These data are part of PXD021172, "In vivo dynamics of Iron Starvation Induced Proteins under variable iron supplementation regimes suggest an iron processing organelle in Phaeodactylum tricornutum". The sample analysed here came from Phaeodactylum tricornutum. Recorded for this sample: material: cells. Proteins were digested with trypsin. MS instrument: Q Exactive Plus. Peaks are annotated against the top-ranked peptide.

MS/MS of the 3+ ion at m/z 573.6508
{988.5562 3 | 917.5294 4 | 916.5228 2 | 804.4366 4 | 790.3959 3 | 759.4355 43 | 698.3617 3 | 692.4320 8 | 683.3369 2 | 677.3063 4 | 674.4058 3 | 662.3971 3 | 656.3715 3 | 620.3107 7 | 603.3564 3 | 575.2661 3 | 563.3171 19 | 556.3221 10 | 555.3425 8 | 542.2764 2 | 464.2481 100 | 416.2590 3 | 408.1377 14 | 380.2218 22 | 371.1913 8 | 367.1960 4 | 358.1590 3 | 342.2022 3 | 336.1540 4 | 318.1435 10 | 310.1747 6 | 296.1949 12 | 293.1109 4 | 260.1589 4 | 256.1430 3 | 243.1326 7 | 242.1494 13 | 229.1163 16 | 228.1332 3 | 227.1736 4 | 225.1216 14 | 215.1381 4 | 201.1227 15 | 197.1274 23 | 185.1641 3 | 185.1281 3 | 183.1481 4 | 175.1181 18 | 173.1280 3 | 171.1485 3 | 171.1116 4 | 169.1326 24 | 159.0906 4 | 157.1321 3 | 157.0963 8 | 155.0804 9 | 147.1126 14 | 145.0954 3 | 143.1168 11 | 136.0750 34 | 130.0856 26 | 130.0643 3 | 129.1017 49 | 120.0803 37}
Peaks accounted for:
129.10: a2
130.09: y1-NH3
136.08: immonium Y
143.12: int AV-CO
147.11: y1
155.08: int PG
157.10: b2
157.13: int LA-CO
169.13: int VP-CO
171.11: int AV
185.13: int LA
197.13: int VP
201.12: int DL-CO
227.17: int LL
229.12: int DL
293.11: int YE
296.19: int VPV
310.17: y2
318.14: int PGY
342.20: int DLL
358.16: int EDL
367.20: y3
380.22: y7²⁺
408.14: int YED
464.25: y4
563.32: y5
677.31: b6
759.44: y7
790.40: b7
Candidate: GVYEDLLAVPVVPGYK
Confidence: almost certain, 99%
PTMs: none
Monoisotopic mass: 1717.9291 Da
Error: +0.9 ppm
Share of listed intensity explained: 70%